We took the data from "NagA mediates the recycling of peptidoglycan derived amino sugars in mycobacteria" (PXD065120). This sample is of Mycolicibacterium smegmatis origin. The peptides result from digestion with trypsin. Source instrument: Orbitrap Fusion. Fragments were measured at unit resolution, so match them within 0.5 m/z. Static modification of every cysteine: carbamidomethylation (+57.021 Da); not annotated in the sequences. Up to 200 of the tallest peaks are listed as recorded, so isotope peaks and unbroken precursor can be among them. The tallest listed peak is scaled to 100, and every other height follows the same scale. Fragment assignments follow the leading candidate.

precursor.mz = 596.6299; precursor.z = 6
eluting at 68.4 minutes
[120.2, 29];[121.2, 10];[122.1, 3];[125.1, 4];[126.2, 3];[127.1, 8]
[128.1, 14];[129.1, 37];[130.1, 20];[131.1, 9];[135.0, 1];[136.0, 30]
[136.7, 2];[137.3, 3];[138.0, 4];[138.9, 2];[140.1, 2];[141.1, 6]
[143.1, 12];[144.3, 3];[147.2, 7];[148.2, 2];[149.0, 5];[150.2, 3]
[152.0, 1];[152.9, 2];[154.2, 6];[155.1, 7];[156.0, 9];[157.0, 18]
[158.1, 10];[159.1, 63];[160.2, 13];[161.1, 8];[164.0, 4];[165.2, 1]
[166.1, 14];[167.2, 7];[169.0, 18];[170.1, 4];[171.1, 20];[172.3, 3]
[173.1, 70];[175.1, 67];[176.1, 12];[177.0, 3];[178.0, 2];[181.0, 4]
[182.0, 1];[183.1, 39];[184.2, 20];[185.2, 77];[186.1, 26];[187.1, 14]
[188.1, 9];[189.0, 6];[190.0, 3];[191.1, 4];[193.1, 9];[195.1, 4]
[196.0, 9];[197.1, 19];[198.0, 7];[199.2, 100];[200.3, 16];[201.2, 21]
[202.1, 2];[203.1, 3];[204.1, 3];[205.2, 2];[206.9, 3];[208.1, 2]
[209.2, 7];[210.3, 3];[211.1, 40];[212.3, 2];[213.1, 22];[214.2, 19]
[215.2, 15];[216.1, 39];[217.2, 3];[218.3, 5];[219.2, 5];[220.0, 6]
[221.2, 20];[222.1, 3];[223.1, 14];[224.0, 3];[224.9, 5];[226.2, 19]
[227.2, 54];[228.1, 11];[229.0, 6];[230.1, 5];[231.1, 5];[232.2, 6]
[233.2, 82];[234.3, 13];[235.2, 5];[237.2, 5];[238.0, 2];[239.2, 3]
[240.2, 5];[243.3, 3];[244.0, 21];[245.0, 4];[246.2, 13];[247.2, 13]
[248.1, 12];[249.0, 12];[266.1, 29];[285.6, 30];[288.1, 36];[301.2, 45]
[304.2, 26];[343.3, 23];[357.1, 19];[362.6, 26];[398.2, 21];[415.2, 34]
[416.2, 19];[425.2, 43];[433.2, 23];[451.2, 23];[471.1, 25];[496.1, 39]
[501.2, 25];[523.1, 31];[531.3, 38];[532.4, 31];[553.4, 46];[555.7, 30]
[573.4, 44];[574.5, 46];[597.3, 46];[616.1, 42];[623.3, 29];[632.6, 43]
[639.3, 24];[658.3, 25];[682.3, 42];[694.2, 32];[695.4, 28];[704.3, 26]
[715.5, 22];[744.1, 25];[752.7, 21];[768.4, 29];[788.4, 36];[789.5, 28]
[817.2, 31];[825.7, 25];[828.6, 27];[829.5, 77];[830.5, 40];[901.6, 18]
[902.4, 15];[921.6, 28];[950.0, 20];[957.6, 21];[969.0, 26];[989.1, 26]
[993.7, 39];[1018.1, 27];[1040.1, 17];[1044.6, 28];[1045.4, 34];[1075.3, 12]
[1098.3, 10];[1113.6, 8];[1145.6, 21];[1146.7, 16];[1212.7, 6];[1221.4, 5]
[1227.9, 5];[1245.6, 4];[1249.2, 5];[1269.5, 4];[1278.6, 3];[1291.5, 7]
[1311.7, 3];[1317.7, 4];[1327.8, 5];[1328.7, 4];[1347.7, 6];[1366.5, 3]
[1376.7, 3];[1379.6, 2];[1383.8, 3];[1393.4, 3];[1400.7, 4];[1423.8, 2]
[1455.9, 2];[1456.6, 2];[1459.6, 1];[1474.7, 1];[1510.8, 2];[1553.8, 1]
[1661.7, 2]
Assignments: y1 +R 175.1, y2 +L 288.1, y3 +H 425.2, y3²⁺ 213.1, y4 +Q 553.4, y5 +E 682.3, y6 +F 829.5, y6²⁺ 415.2, y7 +Q 957.6, y9 +TS 1145.6, y9²⁺ 573.4, b2 +IL 227.2, b2-H2O 209.2, a2 199.2, y8 or b18²⁺ 1044.6, imm(F) 120.2, imm(W) 159.1, y6 13C 830.5, y9 13C 1146.7
Peptide matches:
  ILVNELAMRPHNSGHWTMDGAVTSQFEQHLR - 90%
Modified residues: none
Precursor error: -0.0 ppm
Explained intensity: 23%
Cleavages seen: 9 of 30
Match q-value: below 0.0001
Source protein: N5-carboxyaminoimidazole ribonucleotide synthase (purK, I7FHE6)
Protein positions: 275-305
Organism: Mycolicibacterium smegmatis
Measured neutral mass: 3573.736 Da
Residues the ladder does not order: V3-V22, T23-S24